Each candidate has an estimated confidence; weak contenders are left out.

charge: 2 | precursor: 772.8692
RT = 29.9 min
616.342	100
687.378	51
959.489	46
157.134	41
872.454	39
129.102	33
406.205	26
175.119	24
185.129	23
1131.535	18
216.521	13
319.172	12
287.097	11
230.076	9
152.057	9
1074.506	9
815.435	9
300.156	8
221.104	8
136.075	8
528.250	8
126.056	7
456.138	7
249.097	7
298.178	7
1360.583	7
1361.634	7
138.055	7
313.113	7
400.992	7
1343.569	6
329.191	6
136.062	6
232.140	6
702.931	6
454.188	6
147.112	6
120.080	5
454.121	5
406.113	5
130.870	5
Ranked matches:
1) ALDNGDSGQAPLSSGR | 99%
Chemical formula: C61H101N21O26
Precursor mass error: +0.8 ppm
Share of listed intensity explained: 72%
Bond coverage: 13 of 15
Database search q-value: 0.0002
Precursor neutral mass: 1543.724 Da
Order not shown by the fragments: A1-L2, P11-L12
Peak annotations: 157.134 a2, 175.119 y1, 185.129 b2, 230.076 int. DN, 232.140 y2, 287.097 int. DNG, 298.178 int. PLS, 300.156 b3, 319.172 y3, 406.205 y4, 454.188 b5-17, 616.342 y6, 687.378 y7, 815.435 y8, 872.454 y9, 959.489 y10, 1074.506 y11, 1131.535 y12, 1343.569 y14-17

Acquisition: Sample details: material: conidial surface peptides (trypsin shaving); medium: potato dextrose agar. Protein digestion was performed with trypsin. Data acquired on Q Exactive HF.